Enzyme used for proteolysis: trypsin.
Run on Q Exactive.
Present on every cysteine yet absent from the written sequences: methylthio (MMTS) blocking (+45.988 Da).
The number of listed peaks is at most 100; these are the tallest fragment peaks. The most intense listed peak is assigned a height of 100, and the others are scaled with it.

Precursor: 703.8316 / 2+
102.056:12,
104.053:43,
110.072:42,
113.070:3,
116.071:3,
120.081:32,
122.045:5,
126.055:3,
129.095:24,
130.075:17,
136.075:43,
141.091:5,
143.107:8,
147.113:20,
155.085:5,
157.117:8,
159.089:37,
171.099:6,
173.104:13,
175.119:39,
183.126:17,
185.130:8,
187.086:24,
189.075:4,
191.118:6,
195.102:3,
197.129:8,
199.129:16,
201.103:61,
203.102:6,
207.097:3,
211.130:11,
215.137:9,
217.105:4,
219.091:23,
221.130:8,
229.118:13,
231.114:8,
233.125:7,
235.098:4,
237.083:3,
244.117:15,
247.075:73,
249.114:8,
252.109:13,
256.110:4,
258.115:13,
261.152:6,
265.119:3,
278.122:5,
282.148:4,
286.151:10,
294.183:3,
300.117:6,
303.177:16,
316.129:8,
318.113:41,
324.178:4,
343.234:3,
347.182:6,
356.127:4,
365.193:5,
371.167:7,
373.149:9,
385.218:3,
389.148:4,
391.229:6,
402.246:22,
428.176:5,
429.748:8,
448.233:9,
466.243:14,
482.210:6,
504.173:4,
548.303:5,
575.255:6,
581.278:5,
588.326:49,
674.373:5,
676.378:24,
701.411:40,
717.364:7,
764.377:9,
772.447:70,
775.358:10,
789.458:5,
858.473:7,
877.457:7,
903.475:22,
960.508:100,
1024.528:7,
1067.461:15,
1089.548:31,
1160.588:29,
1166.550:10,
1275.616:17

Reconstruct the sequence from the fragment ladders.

Charge 2+ and m/z 703.8316 put the neutral mass of the precursor at 1405.649 Da.

y series, C-terminal residue first, counted from water plus a proton (19.018):
y1 175.119: +156.101 = R
y2 303.177: +128.058 = Q
y3 402.246: +99.069 = V
y4 588.326: +186.080 = W
y5 701.411: +113.085 = L/I
y6 772.447: +71.036 = A
y8 960.508: +188.061 = a gap consistent with G + M, or S + T
y9 1089.548: +129.040 = E
y10 1160.588: +71.040 = A
y11 1275.616: +115.028 = D
MH+ exceeds the last y ion by 131.04, corresponding to M

Here is the b series, read from the N-terminus and starting from a proton (1.007):
b2 247.075: +246.068 = a gap consistent with C(+45.99) + P, or D + M
b3 318.113: +71.038 = A
b? 504.173: +186.060 = a gap consistent with W, or A + D, or E + G

From b 504.173, y 960.508 and the neutral mass: 57.02 = G
From b 504.173, y 772.447 and the neutral mass: 131.04 = M

The peptide comes out as MDAEGMALWVQR, calculated mass 1405.648 Da. The ladders do not distinguish L from I.

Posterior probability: 99%
Labelled peaks:
m/z 102.056: immonium E
m/z 104.053: immonium M
m/z 159.089: immonium W
m/z 175.119: y1
m/z 185.130: int(AL)
m/z 247.075: b2
m/z 286.151: y2-NH3
m/z 303.177: y2
m/z 318.113: b3
m/z 385.218: y3-NH3
m/z 389.148: int(AEGM)
m/z 402.246: y3
m/z 504.173: b5
m/z 588.326: y4
m/z 701.411: y5
m/z 772.447: y6
m/z 960.508: y8
m/z 1089.548: y9
m/z 1160.588: y10
m/z 1275.616: y11
Looks chimeric with: FTMFLTDSSNIK, charge 2, m/z 702.35; its peaks: y1 147.113, y5 548.303, y7 764.377, y8 877.457, y9 1024.528